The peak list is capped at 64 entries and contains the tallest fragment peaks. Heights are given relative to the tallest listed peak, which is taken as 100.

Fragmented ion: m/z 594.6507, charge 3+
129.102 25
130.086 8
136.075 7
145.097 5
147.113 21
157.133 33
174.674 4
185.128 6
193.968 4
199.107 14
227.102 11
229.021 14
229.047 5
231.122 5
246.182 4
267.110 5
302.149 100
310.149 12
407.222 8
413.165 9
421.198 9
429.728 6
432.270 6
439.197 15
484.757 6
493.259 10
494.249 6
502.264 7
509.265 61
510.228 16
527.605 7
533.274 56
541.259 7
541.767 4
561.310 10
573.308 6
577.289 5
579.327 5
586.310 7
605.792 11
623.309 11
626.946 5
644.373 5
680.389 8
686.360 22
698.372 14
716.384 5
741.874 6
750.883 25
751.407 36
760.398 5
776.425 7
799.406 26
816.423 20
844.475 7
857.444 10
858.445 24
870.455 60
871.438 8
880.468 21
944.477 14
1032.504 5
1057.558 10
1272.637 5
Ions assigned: [(147.113, "y_1"), (246.182, "y_2"), (644.373, "y_7"), (816.423, "y_9"), (944.477, "y_10"), (1057.558, "y_11"), (686.360, "y_14++"), (750.883, "y_15++"), (799.406, "y_16++"), (533.274, "y_16+++"), (185.128, "b_2"), (129.102, "y_1-H2O"), (130.086, "y_1-NH3"), (741.874, "y_15-H2O++"), (157.133, "a_2"), (413.165, "internal-PEGE"), (541.259, "internal-PEGEK")]
ID: AIPEGEKIQGDGAQAAVK
Confidence: very high, 99%
Modifications: none
Bonds covered: 9 of 17
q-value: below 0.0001
Source protein: Calcium/calmodulin-dependent protein kinase type IV (CAMK4, Q16566)
Residues: 371-388
Measured neutral mass: 1780.930 Da
Order taken from the database: A1-I2, G5-K7, G10-D11, G12-A16

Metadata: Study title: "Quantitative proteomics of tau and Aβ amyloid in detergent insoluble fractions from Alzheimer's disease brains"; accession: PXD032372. The sample analysed here came from Homo sapiens. The sample: material: frontal cortex; clinical group: Alzheimer's disease. The digestion used trypsin. Fragmentation by HCD; spectra measured on Orbitrap Eclipse.